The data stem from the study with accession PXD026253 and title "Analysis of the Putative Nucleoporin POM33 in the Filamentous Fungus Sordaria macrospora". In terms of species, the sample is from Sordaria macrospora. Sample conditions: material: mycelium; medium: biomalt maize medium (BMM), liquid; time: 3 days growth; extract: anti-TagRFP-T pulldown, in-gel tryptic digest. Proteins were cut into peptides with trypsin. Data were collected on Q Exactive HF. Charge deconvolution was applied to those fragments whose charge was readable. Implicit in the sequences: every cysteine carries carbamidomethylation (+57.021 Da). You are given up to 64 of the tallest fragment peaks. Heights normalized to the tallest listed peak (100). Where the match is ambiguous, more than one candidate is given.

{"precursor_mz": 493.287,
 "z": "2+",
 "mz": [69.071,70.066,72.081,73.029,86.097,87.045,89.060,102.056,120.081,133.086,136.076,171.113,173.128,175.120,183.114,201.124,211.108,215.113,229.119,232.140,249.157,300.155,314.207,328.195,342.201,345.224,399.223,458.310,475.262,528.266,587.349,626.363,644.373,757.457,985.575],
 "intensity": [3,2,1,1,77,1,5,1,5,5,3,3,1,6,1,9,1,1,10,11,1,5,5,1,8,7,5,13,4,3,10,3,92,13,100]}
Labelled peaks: 175.12 is y1, 232.14 is y2, 345.22 is y3, 458.31 is y4, 587.35 is y5, 644.37 is y6, 757.46 is y7, 229.12 is b2, 342.20 is b3, 399.22 is b4, 528.27 is b5, 215.11 is y2-NH3, 328.20 is y3-NH3, 626.36 is y6-H2O, 211.11 is b2-H2O, 201.12 is a2, 314.21 is a3, 171.11 is internal IG, 300.16 is internal IGE, 86.10 is Imm-L/I, 102.06 is Imm-E
Rank 1: [Formyl]-SIIGELLGR (confidence 85%) / another sequence or form (confidence 15%)
Modifications: formylation on the N-terminus; Molecular formula: C43H76N12O14; Bond coverage: 7 of 8; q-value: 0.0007; Protein: Pyruvate dehydrogenase E1 component subunit alpha, mitochondrial (SMACR_05316, A0A8S8ZWJ1); Location: 159-167; Precursor neutral mass: 984.559 Da; Stretches of unproven order: S1-I2